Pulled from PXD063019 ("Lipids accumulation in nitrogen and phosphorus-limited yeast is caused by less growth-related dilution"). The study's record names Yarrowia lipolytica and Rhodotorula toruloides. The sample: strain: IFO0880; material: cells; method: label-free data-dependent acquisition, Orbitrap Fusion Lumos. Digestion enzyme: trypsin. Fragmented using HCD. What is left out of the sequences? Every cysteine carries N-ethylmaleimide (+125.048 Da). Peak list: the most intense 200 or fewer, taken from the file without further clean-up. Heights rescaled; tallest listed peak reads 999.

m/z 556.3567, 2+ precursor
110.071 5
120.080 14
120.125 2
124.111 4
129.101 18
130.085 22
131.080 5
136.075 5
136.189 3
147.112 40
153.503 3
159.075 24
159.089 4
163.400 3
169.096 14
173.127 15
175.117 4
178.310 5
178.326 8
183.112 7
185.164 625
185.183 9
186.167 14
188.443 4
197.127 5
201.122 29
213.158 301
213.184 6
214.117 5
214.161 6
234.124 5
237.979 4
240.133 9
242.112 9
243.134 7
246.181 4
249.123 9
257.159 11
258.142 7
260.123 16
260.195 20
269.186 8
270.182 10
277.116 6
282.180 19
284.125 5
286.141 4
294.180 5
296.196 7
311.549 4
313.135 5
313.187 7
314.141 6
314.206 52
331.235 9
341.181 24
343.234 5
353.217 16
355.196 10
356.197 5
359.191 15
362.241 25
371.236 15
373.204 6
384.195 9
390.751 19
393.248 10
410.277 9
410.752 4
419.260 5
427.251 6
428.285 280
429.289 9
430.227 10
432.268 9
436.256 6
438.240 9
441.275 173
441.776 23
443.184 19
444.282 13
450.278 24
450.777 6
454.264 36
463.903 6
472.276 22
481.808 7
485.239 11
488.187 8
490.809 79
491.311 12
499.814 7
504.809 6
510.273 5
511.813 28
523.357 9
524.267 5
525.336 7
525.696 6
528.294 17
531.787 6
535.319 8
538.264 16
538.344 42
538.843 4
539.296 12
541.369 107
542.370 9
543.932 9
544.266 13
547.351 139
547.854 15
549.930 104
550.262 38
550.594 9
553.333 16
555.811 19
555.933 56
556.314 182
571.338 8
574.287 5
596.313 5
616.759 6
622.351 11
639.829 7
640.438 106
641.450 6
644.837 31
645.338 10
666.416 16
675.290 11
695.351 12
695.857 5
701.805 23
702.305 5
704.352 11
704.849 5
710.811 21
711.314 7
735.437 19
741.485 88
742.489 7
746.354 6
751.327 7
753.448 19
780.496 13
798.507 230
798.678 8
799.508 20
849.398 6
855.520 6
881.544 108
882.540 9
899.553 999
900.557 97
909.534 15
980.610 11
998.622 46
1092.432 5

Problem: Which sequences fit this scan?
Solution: LVTGTVLPALK
Match confidence: near certain, 99%

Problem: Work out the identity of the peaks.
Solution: 129.101 = y1-18 | 130.085 = y1-17 | 131.080 = int. TG-28 | 147.112 = y1 | 159.075 = int. TG | 169.096 = int. PA | 173.127 = int. VT-28 | 183.112 = int. VT-18 | 185.164 = a2 | 186.167 = a2 iso1 | 201.122 = int. VT | 213.158 = b2 | 214.161 = b2 iso1 | 240.133 = int. VTG-18 | 242.112 = int. TGT-18 | 258.142 = int. VTG | 260.123 = int. TGT | 260.195 = y2 | 282.180 = int. LPA | 296.196 = b3-18 | 314.206 = b3 | 331.235 = y3 | 353.217 = b4-18 | 359.191 = int. VTGT | 362.241 = y7-18^2 | 390.751 = y8-18^2 | 410.277 = y4-18 | 428.285 = y4 | 429.289 = y4 iso1 | 441.275 = y9-18^2 | 441.776 = y9-18^2 iso1 | 444.282 = a5 | 450.278 = y9^2 | 450.777 = y9^2 iso1 | 454.264 = b5-18 | 472.276 = b5 | 490.809 = y10-18^2 | 491.311 = y10-18^2 iso1 | 499.814 = y10^2 | 541.369 = y5 | 542.370 = y5 iso1 | 547.351 = precursor-18^2 | 547.854 = precursor-18^2 iso1 | 553.333 = b6-18 | 571.338 = b6 | 640.438 = y6 | 666.416 = b7-18 | 741.485 = y7 | 742.489 = y7 iso1 | 780.496 = y8-18 | 798.507 = y8 | 799.508 = y8 iso1 | 881.544 = y9-18 | 882.540 = y9-18 iso1 | 899.553 = y9 | 900.557 = y9 iso1 | 980.610 = y10-18 | 998.622 = y10

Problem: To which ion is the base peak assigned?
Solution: The peak at m/z 899.553 is assigned to y9, which represents the last 9 residues (TGTVLPALK), charge 1+.

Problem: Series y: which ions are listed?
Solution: y1, y2, y3, y4, y5, y6, y7, y8, y9 and y10.

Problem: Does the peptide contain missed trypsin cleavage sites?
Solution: Zero.